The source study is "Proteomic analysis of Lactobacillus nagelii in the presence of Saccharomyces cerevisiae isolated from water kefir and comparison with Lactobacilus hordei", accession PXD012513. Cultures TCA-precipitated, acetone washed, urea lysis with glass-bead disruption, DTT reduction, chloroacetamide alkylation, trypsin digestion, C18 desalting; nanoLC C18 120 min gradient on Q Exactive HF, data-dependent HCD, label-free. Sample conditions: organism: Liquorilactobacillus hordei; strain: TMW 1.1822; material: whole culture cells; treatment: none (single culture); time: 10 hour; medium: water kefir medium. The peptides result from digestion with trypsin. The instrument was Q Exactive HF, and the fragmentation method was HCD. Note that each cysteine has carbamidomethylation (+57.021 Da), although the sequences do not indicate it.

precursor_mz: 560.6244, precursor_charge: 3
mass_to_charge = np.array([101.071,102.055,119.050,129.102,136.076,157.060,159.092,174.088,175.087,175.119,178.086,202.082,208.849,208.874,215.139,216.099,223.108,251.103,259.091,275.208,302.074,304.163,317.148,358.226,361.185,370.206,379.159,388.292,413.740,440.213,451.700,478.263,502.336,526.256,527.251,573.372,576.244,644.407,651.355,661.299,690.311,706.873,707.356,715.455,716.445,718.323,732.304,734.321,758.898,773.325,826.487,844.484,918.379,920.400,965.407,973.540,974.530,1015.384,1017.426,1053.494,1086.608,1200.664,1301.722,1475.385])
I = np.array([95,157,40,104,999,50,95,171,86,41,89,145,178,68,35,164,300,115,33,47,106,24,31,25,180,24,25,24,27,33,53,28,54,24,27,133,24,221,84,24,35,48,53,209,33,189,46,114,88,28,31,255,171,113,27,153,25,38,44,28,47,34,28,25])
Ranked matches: {"YSQTNLEEAAANLKK": "confident"}
Modified residues: none | Formula: C72H118N20O26 | Monoisotopic mass: 1678.8526 Da | Backbone bonds with an ion: 13 of 14 | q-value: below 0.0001 | Order taken from the database: none
Peak identities:
immonium Q	101.07
immonium E	102.06
y1-H2O	129.10
immonium Y	136.08
internal-SQ	216.10
a2	223.11
b2	251.10
internal-EE	259.09
y2	275.21
internal-SQT	317.15
y7^2+	358.23
internal-AANL	370.21
b3	379.16
y3	388.29
y8-H2O^2+	413.74
y9-H2O^2+	478.26
y4	502.34
y5	573.37
b5-H2O	576.24
y6	644.41
y12^2+	651.36
b6-NH3	690.31
y13-NH3^2+	706.87
y7	715.46
y14^2+	758.90
y8-H2O	826.49
y8	844.48
b8	965.41
y9	973.54
y10	1086.61
y11	1200.66
y12	1301.72